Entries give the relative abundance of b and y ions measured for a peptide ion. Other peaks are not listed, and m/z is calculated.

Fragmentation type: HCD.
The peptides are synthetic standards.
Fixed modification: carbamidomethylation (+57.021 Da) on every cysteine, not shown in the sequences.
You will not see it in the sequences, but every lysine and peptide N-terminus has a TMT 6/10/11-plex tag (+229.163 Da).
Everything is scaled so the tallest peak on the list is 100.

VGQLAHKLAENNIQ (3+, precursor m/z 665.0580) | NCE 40
147.076 59 y1+
260.160 15 y2+
329.239 24 b1+
386.260 24 b2+
418.253 47 b6++
514.319 100 b3+
596.882 63 b7++
627.403 71 b4+
653.424 29 b8++
688.943 21 b9++
698.440 88 b5+
753.464 16 b10++
810.485 24 b11++
835.499 13 b6+
867.507 29 b12++

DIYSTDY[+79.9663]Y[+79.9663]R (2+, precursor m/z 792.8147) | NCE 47
175.119 35 y1+
345.197 100 b1+
418.149 6 y2+
458.281 28 b2+
564.178 5 y7++
621.345 16 b3+
661.178 13 y3+
708.377 4 b4+
776.205 2 y4+
809.424 2 b5+
877.253 1 y5+
924.451 10 b6+
1240.432 1 y8+

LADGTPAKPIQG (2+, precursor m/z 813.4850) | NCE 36
204.098 13 y2+
343.254 39 b1+
414.235 14 y4+
414.291 24 b2+
529.318 87 b3+
586.340 18 b4+
606.871 100 b8++
655.398 8 b9++
687.387 39 b5+
711.940 30 b10++
771.493 16 y5+
775.969 22 b11++
842.530 6 y6+
855.477 10 b7+
939.582 38 y7+
1040.630 4 y8+
1097.652 20 y9+
1212.735 13 b8+
1283.716 10 y11+

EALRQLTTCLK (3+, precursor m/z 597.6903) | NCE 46
350.221 38 b4++
359.213 63 b1+
376.276 89 y1+
414.250 8 b5++
430.250 100 b2+
470.793 6 b6++
489.360 56 y2+
521.316 6 b7++
543.334 73 b3+
571.840 7 b8++
649.390 49 y3+
651.856 10 b9++
681.410 7 y9++
699.435 30 b4+
708.398 3 b10++
716.929 9 y10++
750.438 39 y4+
827.494 5 b5+
851.486 35 y5+
964.570 12 y6+
1041.625 2 b7+
1092.628 6 y7+
1142.673 2 b8+
1415.788 3 b10+

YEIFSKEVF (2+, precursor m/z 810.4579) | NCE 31
393.234 16 b1+
522.276 32 b2+
613.863 20 b6++
635.360 23 b3+
678.384 90 b7++
727.918 100 b8++
751.455 8 y4+
782.429 15 b4+
838.487 20 y5+
869.461 9 b5+
985.556 32 y6+
1098.640 24 y7+
1227.682 26 y8+

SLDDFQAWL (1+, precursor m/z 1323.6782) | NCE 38
317.202 23 b1+
430.286 11 b2+
545.313 35 b3+
660.340 100 b4+
807.409 21 b5+
935.467 30 b6+
1006.504 8 b7+